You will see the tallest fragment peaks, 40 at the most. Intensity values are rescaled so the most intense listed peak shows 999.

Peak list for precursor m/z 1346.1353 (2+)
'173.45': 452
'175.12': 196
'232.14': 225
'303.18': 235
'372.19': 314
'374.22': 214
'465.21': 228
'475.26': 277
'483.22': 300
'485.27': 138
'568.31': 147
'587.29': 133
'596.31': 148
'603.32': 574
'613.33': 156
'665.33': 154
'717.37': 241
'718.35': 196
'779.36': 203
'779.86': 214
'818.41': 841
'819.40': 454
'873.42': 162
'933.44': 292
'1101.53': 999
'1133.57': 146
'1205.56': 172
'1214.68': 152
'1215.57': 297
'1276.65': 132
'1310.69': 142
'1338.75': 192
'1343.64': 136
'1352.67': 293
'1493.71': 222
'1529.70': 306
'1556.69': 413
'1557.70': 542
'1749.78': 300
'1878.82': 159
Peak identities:
ion	m/z
y1 +R	175.12
y2 +G	232.14
y3 +A	303.18
y4 +A	374.22
y5 +T	475.26
y6 +Q	603.32
y7 +N	717.37
y8 +T	818.41
y9 +D	933.44
y11 +PA	1101.53
y12 +N	1215.57
y13 +Q	1343.64
y15 +GE	1529.70
y17 +GY	1749.78
y18 +E	1878.82
b7	613.33
b6-NH3	483.22
b7-NH3	596.31
int IGSN	372.19
Peptide call: GAIGSNISIEGYGEQNPADTNQTAAGR
Estimated probability: 99%
Other contenders: none
PTMs: none
Formula: C110H175N35O44
Share of listed intensity explained: 56%
Cleavages seen: 16 of 26
Neutral mass: 2690.256 Da
Residues the ladder does not order: G1-I7, S8-I9, G11-Y12, G13-E14, P17-A18

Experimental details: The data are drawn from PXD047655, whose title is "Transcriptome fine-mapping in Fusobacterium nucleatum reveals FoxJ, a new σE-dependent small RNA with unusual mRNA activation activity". Sample source (organism): Fusobacterium nucleatum subsp. nucleatum ATCC 23726. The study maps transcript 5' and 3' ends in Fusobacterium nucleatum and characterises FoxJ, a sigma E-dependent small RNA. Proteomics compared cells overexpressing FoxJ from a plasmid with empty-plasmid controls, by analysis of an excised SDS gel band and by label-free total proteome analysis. Conditions of this sample: strain: ATCC 23726; material: cells; genome: NZ_CP028109.1. Proteins were proteolysed with trypsin. Measured on Orbitrap Fusion (HCD).